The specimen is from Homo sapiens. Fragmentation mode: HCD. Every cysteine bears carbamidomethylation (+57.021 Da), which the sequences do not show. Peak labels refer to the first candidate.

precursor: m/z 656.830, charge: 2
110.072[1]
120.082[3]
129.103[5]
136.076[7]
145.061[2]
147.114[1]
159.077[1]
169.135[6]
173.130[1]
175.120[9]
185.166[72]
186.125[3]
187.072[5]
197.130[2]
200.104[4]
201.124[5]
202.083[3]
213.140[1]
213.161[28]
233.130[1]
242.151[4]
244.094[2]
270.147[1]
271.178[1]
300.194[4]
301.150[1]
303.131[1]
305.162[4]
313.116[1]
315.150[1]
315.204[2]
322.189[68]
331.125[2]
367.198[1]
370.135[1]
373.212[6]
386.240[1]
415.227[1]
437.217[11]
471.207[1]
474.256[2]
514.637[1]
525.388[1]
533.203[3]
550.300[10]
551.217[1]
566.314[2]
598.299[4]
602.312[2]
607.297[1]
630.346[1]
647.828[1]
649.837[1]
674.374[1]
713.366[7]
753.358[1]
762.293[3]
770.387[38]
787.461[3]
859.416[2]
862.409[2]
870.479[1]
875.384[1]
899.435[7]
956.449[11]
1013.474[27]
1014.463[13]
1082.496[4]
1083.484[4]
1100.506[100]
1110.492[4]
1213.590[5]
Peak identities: 175.12 y1 +R; 322.19 y2 +F; 437.22 y3 +D; 550.30 y4 +I; 713.37 y5 +Y; 770.39 y6 +G; 899.44 y7 +E; 956.45 y8 +G; 1013.47 y9 +G; 1100.51 y10 +S; 1213.59 y11 +L; 607.30 y11++; 213.16 b2 +VL; 300.19 b3 +S; 305.16 y2-NH3; 753.36 y6-NH3; 1082.50 y10-H2O; 1083.48 y10-NH3; 598.30 y11-H2O++; 185.17 a2; 647.83 p-H2O++; 145.06 int(SG); 159.08 int(GE-CO); 173.13 int(LS-CO); 187.07 int(GE); 201.12 int(LS); 202.08 int(SGG); 244.09 int(GGE); 331.13 int(SGGE); 120.08 imm. F; 136.08 imm. Y
Proposed sequence: VLSGGEGYIDFR 0.45 or VISGGEGYIDFR 0.45
These differ only by I and L, which have the same mass.
Precursor neutral mass: 1311.645 Da